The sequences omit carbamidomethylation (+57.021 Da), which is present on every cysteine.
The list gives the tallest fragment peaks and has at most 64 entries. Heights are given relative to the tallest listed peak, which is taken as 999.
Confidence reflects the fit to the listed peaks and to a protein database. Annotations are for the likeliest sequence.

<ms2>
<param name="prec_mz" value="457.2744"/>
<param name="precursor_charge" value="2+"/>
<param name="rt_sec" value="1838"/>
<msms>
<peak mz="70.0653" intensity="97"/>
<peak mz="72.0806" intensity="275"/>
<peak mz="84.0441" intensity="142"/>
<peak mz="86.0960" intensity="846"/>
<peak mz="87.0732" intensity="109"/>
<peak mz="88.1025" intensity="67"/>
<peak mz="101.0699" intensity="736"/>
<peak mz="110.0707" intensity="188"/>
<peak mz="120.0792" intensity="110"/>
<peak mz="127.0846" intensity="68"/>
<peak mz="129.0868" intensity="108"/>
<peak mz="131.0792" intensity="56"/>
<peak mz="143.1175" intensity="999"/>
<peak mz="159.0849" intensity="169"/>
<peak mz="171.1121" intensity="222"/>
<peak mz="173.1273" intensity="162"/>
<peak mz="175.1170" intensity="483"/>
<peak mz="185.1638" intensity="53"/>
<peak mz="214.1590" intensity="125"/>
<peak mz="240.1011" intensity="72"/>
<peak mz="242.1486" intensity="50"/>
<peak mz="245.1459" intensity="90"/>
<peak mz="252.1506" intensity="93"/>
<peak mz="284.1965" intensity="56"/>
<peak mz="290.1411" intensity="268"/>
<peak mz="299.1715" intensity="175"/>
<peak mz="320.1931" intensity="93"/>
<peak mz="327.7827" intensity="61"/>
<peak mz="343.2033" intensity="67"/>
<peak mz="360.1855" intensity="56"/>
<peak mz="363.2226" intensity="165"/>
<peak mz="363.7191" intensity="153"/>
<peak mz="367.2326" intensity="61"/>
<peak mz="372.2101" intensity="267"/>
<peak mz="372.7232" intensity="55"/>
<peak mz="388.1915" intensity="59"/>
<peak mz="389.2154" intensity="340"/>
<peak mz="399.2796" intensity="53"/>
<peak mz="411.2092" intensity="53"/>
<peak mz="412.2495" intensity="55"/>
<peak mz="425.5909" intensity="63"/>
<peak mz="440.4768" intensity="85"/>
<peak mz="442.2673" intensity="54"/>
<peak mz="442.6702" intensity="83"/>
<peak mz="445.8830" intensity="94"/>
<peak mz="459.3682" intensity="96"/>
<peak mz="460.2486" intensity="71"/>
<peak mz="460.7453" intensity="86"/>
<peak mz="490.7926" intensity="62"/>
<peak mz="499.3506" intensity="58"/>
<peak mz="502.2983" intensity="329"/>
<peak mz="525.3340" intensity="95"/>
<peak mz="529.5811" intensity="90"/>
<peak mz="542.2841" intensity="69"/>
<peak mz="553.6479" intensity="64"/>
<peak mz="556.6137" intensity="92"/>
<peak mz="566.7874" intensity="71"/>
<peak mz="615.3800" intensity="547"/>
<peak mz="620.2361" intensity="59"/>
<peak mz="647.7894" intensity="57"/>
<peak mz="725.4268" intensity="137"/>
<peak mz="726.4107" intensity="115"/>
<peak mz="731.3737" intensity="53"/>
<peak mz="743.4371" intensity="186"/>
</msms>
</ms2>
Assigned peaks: {"y1": 175.12, "y2": 290.14, "y3": 389.22, "y4": 502.30, "y5": 615.38, "y6": 743.44, "b2": 171.11, "b3": 299.17, "b4": 412.25, "b5": 525.33, "y6-H2O": 725.43, "y6-NH3": 726.41, "y6-H2O++": 363.22, "a2": 143.12, "LQ internal": 242.15, "immonium V": 72.08, "immonium Q-NH3": 84.04, "immonium L/I": 86.10, "immonium Q": 101.07}
Match: GLQLLVDR
Posterior probability: 0.99
Mods: none
Elemental formula: C40H72N12O12
Intensity explained: 61%
Bonds covered: 6 of 7
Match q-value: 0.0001
Protein match: Type VI secretion system contractile sheath large subunit (tssC, A0ABR6V3R9)
Residues the ladder does not order: G1-L2

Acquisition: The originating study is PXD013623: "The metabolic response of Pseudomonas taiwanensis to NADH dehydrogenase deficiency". The analysed material came from Pseudomonas taiwanensis. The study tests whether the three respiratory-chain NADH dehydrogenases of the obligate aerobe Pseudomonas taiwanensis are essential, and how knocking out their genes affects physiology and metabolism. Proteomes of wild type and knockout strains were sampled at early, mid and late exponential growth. Experimental condition: strain: VLB120; material: cells. Proteolysis was carried out with trypsin. Which instrument? 6550 iFunnel Q-TOF LC/MS.